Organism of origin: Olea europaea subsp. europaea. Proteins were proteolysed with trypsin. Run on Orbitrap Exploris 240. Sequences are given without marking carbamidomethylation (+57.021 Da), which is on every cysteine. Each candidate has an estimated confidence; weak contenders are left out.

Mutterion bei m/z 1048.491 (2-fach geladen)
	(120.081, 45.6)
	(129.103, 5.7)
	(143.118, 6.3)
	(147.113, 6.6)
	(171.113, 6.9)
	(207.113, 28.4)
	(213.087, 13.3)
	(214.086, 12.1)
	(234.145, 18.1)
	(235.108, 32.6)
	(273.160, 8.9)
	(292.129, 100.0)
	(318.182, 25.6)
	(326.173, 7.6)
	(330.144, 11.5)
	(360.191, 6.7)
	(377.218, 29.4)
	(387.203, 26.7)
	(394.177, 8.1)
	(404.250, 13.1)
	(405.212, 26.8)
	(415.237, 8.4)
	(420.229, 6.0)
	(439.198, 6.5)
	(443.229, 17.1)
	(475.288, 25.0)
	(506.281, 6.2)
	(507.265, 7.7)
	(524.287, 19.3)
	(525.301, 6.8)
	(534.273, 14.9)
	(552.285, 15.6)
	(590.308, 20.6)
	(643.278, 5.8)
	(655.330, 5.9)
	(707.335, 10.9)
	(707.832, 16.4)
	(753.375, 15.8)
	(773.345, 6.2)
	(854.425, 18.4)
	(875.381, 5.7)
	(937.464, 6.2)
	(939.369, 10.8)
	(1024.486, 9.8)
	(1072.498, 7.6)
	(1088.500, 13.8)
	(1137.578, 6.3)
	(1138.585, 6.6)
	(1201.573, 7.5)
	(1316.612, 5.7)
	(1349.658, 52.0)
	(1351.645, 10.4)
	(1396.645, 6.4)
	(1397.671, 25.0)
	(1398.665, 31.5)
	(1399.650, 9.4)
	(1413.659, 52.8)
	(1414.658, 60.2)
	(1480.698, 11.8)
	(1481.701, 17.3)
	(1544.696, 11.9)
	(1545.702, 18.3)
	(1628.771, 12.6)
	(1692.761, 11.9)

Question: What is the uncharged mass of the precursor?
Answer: In daltons, 2094.967, from (m/z − 1.00728) × 2.

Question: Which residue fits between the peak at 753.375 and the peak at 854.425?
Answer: Measured gap 101.050 versus residue mass 101.048: a match to threonine (T).

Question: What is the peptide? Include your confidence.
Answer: SFGLFMPDLSM[+15.9949]TYDAGLSK (prob. 99%)

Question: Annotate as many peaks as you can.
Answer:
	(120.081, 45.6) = immonium F
	(129.103, 5.7) = y1-H2O
	(143.118, 6.3) = internal GL-CO
	(147.113, 6.6) = y1
	(171.113, 6.9) = internal GL
	(207.113, 28.4) = a2
	(213.087, 13.3) = internal PD
	(214.086, 12.1) = none
	(234.145, 18.1) = y2
	(235.108, 32.6) = b2
	(273.160, 8.9) = none
	(292.129, 100.0) = b3
	(318.182, 25.6) = internal FGL
	(326.173, 7.6) = internal PDL
	(330.144, 11.5) = none
	(360.191, 6.7) = none
	(377.218, 29.4) = a4
	(387.203, 26.7) = b4-H2O
	(394.177, 8.1) = none
	(404.250, 13.1) = y4
	(405.212, 26.8) = b4
	(415.237, 8.4) = none
	(420.229, 6.0) = none
	(439.198, 6.5) = none
	(443.229, 17.1) = none
	(475.288, 25.0) = y5
	(506.281, 6.2) = none
	(507.265, 7.7) = none
	(524.287, 19.3) = a5
	(525.301, 6.8) = none
	(534.273, 14.9) = b5-H2O
	(552.285, 15.6) = b5
	(590.308, 20.6) = y6
	(643.278, 5.8) = none
	(655.330, 5.9) = none
	(707.335, 10.9) = y13^2
	(707.832, 16.4) = y13^2 iso1
	(753.375, 15.8) = y7
	(773.345, 6.2) = none
	(854.425, 18.4) = y8
	(875.381, 5.7) = none
	(937.464, 6.2) = y9-CH4SO
	(939.369, 10.8) = none
	(1024.486, 9.8) = none
	(1072.498, 7.6) = none
	(1088.500, 13.8) = y10
	(1137.578, 6.3) = y11-CH4SO
	(1138.585, 6.6) = y11-CH4SO iso1
	(1201.573, 7.5) = y11
	(1316.612, 5.7) = y12
	(1349.658, 52.0) = y13-CH4SO
	(1351.645, 10.4) = none
	(1396.645, 6.4) = y13-NH3
	(1397.671, 25.0) = none
	(1398.665, 31.5) = none
	(1399.650, 9.4) = none
	(1413.659, 52.8) = y13
	(1414.658, 60.2) = y13 iso1
	(1480.698, 11.8) = y14-CH4SO
	(1481.701, 17.3) = y14-CH4SO iso1
	(1544.696, 11.9) = y14
	(1545.702, 18.3) = y14 iso1
	(1628.771, 12.6) = none
	(1692.761, 11.9) = none